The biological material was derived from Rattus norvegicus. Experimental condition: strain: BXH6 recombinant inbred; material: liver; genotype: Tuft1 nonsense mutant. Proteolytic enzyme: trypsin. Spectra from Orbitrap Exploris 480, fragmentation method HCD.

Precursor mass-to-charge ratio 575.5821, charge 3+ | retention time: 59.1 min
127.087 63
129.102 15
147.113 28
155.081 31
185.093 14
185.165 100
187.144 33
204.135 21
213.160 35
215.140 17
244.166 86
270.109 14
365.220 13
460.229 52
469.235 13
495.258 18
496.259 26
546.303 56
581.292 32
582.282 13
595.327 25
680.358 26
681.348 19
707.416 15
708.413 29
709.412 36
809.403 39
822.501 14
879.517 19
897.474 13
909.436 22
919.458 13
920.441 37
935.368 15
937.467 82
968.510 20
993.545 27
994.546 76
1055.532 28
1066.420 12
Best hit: EDTVTLMC[+45.9877]EGTHNTK
Probability: 0.60
Other candidates: none close
Precursor neutral mass: 1723.724 Da
Matched peaks: y1 147.113; y8 935.368; y9 1066.420; y1-H2O 129.102